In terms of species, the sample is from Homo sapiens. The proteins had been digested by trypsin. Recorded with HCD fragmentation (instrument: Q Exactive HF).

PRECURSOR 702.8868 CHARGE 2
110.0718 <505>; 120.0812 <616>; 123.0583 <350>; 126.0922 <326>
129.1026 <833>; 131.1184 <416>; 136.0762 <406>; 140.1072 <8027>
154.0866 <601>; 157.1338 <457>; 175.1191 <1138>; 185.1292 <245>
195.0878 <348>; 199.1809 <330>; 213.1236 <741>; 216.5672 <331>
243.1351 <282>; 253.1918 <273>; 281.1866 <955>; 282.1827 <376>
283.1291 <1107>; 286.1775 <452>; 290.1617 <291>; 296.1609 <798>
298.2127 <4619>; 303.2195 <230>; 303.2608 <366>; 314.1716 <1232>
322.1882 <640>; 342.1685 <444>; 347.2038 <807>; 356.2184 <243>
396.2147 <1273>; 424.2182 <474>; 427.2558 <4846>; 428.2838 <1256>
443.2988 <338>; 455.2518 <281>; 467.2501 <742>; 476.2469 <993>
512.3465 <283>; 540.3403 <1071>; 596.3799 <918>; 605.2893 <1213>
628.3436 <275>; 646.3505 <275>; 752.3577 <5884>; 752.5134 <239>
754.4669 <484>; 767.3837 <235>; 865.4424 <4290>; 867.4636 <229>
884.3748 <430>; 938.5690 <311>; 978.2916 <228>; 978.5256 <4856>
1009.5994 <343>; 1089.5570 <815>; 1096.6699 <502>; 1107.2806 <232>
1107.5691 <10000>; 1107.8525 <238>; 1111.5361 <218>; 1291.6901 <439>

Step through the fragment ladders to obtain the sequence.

Precursor (2+) at m/z 702.8868: neutral mass 1403.759 Da.

y fragments, read from the C-terminus, starting with one water and one proton (19.018):
y1 175.1191: +156.1013 = R
y3 347.2038: +172.0847 = possibly A + T (order not shown)
y4 476.2469: +129.0431 = E
y5 605.2893: +129.0424 = E
y6 752.3577: +147.0684 = F
y7 865.4424: +113.0847 = L/I
y8 978.5256: +113.0832 = L/I
y9 1107.5691: +129.0435 = E
y? 1291.6901: +184.1210 = possibly A + L/I (order not shown)
Mass difference, last y ion to MH+: 113.08 = L/I

Reading the b ions from the N-terminus, with a proton (1.007) as the start:
b? 298.2127: +297.2054 = a gap of unknown composition
b? 427.2558: +129.0431 = E
b? 540.3403: +113.0845 = L/I

These singly charged ions give only part of the sequence: L<gap 184.1210>ELLFEE<gap 172.0847>R. L stands for leucine or isoleucine, which have the same mass.

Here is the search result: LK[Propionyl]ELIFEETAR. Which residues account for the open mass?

K[Propionyl] weighs 184.121, for the gap of 184.1210.
TA weighs 172.085, for the gap of 172.0847.
The peptide's calculated mass is 1403.766 Da.

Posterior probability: 0.90
Marked peaks: imm(F) 120.0812 | y(1) 175.1191 | int EL 243.1351 | b(2)-NH3 281.1866 | int K[Propionyl]E-CO 286.1775 | int K[Propionyl]E-H2O 296.1609 | b(2) 298.2127 | int K[Propionyl]E 314.1716 | y(3) 347.2038 | int ELI 356.2184 | y(7)-H2O(2+) 424.2182 | b(3) 427.2558 | y(4) 476.2469 | a(4) 512.3465 | b(4) 540.3403 | y(5) 605.2893 | y(10)(2+) 646.3505 | y(6) 752.3577 | y(7) 865.4424 | y(8) 978.5256 | y(9)-H2O 1089.5570 | y(9) 1107.5691 | y(10) 1291.6901